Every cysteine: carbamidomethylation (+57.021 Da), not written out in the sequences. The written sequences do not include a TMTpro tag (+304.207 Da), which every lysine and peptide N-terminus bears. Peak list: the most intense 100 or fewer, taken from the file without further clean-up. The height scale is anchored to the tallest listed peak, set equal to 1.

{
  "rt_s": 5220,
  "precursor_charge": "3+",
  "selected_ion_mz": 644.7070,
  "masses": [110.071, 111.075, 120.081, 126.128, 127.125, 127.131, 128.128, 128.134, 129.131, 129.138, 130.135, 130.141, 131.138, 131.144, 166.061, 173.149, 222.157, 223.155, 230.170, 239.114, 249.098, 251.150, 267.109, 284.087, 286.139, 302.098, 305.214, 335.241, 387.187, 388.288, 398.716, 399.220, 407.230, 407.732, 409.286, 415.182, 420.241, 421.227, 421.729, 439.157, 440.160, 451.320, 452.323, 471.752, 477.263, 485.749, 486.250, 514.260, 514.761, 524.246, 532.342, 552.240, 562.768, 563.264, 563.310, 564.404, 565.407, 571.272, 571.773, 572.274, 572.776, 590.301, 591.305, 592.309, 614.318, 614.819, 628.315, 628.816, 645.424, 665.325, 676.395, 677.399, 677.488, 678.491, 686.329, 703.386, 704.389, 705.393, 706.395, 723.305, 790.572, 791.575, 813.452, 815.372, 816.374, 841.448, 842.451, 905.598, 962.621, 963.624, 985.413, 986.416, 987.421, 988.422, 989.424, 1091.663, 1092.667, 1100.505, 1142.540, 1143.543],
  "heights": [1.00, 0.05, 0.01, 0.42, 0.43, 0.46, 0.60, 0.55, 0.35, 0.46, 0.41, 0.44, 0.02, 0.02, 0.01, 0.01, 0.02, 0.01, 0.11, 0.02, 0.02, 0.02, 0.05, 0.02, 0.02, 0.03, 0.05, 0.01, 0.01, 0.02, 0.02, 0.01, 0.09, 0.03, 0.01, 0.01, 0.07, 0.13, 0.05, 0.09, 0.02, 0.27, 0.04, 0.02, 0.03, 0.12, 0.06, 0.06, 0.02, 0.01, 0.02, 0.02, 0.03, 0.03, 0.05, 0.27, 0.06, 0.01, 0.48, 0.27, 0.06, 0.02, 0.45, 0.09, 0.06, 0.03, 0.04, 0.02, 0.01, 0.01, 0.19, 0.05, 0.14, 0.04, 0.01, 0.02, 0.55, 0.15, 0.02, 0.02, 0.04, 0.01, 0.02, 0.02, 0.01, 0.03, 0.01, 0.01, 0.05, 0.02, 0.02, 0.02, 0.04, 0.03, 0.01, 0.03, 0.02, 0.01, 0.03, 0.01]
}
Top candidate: DGNLHEGDIILK (confidence 0.99)
Chemical formula: C73[13C]14H144N18[15N]4O26; Calculated monoisotopic mass: 1931.0973 Da; Precursor mass error: +1.0 ppm; Matched intensity: 92%; Bond coverage: 11 of 11; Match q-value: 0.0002; Source protein: Tight junction protein 2 (TJP2, Q9UDY2); Residues: 341-352; Order not fixed by the main ion series: none
Peak labels: 110.071 -> imm H | 111.075 -> imm H 13C | 126.128 -> reporter ion | 127.125 -> reporter ion | 127.131 -> reporter ion | 128.128 -> reporter ion | 128.134 -> reporter ion | 129.131 -> reporter ion | 129.138 -> reporter ion | 130.135 -> reporter ion | 130.141 -> reporter ion | 131.138 -> reporter ion | 131.144 -> reporter ion | 223.155 -> internal LH-CO | 239.114 -> internal HE-CO | 249.098 -> internal HE-H2O | 251.150 -> internal LH | 267.109 -> internal HE | 284.087 -> internal EGD-H2O | 286.139 -> internal GDI | 302.098 -> internal EGD | 305.214 -> cleaved tag | 399.220 -> internal GDII | 415.182 -> internal EGDI | 420.241 -> b1+ | 421.227 -> b5++ | 421.729 -> b5++ 13C | 439.157 -> internal HEGD | 440.160 -> internal HEGD 13C | 451.320 -> y1+ | 452.323 -> y1+ 13C | 477.263 -> b2+ | 485.749 -> b6++ | 486.250 -> b6++ 13C | 514.260 -> b7++ | 514.761 -> b7++ 13C | 562.768 -> b8-H2O++ | 563.264 -> b8-NH3++ | 563.310 -> a3+ | 564.404 -> y2+ | 565.407 -> y2+ 13C | 571.773 -> b8++ | 572.274 -> b8++ 13C | 572.776 -> b8++ 13C2 | 591.305 -> b3+ | 592.309 -> b3+ 13C | 628.315 -> b9++ | 628.816 -> b9++ 13C | 676.395 -> a4+ | 677.399 -> a4+ 13C | 677.488 -> y3+ | 678.491 -> y3+ 13C | 704.389 -> b4+ | 705.393 -> b4+ 13C | 706.395 -> b4+ 13C2 | 790.572 -> y4+ | 791.575 -> y4+ 13C | 813.452 -> a5+ | 841.448 -> b5+ | 842.451 -> b5+ 13C | 905.598 -> y5+ | 962.621 -> y6+ | 963.624 -> y6+ 13C | 1091.663 -> y7+ | 1092.667 -> y7+ 13C | 1142.540 -> b8+ | 1143.543 -> b8+ 13C

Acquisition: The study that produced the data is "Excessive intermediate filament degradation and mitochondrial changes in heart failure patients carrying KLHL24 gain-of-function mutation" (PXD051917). The biological material was derived from Homo sapiens. Proteins were cut into peptides with trypsin. Instrument: Orbitrap Exploris 480; fragmentation: HCD.